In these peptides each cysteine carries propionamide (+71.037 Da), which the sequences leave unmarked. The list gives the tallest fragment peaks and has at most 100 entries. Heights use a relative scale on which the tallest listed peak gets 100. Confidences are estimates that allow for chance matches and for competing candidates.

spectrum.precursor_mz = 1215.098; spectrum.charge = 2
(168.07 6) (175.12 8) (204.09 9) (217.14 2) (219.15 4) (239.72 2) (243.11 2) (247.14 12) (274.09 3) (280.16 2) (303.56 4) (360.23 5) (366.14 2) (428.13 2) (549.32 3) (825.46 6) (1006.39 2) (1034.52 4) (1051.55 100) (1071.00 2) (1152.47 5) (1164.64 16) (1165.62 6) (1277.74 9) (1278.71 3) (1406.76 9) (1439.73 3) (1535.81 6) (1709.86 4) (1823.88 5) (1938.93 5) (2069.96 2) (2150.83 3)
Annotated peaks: 175.12 (y1); 219.15 (a2); 247.14 (b2); 360.23 (b3); 549.32 (y4); 825.46 (y6); 1006.39 (b8-NH3); 1034.52 (y8-NH3); 1051.55 (y8); 1152.47 (b9); 1164.64 (y9); 1277.74 (y10); 1406.76 (y11); 1535.81 (y12); 1709.86 (y13); 1823.88 (y14); 1938.93 (y15); 2069.96 (y16)
Proposed peptide: VFIMDNCEELIPEYLNFIR (99%)
PTMs: only the fixed ones | Protein match: Heat shock protein HSP 90-alpha (HSP90AA1, Q76LV2) | Position in protein: 369-387 | Species: Bos taurus | Measured neutral mass: 2428.181 Da | Residues whose order the peaks leave open: V1-F2, P12-E13, Y14-L15, N16-I18

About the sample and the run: Sample origin: Bos taurus. Recorded for this sample: strain: German Holstein; material: kidney cortex and medulla; medium: total mixed ration, 15% crude protein. The enzyme used for digestion was trypsin. MS used: Q Exactive HF.